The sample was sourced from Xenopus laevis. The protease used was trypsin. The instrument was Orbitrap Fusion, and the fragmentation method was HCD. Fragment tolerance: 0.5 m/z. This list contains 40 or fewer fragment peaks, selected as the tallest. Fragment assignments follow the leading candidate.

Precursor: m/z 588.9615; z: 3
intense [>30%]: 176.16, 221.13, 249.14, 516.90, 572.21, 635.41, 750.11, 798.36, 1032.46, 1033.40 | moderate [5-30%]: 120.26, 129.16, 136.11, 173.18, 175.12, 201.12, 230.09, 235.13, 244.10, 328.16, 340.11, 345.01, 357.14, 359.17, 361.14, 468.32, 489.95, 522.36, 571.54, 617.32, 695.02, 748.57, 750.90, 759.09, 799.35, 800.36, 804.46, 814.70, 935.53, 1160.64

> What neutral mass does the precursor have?
From (m/z − 1.00728) × 3 we get 1763.863 Da.

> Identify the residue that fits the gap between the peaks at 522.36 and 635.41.
Spacing 113.05 -> leucine or isoleucine (L/I), residue mass 113.08.

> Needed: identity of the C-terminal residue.
It is arginine (R).

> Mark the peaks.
{"175.12": "y1 +R", "359.17": "y3 +SP", "522.36": "y4 +Y", "635.41": "y5 +I", "798.36": "y6 +Y", "935.53": "y7 +H", "468.32": "y7²⁺", "1032.46": "y8 +P", "516.90": "y8²⁺", "345.01": "y8³⁺", "1160.64": "y9 +Q", "759.09": "y12²⁺ +QDI", "249.14": "b2 +FT", "617.32": "y5-H2O", "750.11": "y12-H2O²⁺", "221.13": "a2", "695.02": "y11²⁺ or b11-H2O²⁺", "136.11": "immonium Y", "799.35": "y6 13C", "1033.40": "y8 13C"}

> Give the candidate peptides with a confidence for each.
1. FTQDIQPHYIYSPR | 0.99